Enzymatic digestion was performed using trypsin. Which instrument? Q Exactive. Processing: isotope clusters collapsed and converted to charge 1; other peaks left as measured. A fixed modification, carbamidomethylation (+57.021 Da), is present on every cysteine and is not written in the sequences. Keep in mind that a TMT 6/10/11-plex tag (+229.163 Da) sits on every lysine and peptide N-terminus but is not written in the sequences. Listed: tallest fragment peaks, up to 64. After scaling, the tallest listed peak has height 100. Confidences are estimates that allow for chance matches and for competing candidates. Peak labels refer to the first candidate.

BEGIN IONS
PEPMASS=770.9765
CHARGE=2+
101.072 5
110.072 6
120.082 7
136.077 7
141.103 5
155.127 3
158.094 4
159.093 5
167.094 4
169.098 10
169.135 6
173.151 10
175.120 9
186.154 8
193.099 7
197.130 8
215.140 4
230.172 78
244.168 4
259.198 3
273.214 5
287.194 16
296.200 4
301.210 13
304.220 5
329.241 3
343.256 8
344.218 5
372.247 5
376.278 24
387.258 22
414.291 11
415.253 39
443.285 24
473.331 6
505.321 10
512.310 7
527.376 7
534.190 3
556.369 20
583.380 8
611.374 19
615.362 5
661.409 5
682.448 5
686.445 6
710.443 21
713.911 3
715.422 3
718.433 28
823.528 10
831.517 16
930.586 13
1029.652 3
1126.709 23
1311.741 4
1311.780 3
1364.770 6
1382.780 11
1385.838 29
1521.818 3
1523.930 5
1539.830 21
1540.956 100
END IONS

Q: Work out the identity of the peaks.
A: 376.278 [y1] | 505.321 [y2] | 661.409 [y4] | 718.433 [y5] | 831.517 [y6] | 930.586 [y7] | 1029.652 [y8] | 1126.709 [y9] | 287.194 [b1] | 415.253 [b2] | 512.310 [b3] | 611.374 [b4] | 710.443 [b5] | 823.528 [b6] | 259.198 [a1] | 387.258 [a2] | 583.380 [a4] | 682.448 [a5] | 1540.956 [precursor] | 296.200 [PVV internal] | 101.072 [Q immonium] | 230.172 [whole tag]

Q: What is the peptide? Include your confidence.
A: GQPVVIGGVEK
Chance of being right: 99%
Close rivals: -

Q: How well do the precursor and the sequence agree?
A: theoretical_mz=770.9768; error=-0.4 ppm.

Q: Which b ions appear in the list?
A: b1, b2, b3, b4, b5 and b6.

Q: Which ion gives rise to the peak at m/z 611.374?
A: The ion b4 gives the peak at m/z 611.374; it corresponds to the first 4 residues (GQPV), charge 1+.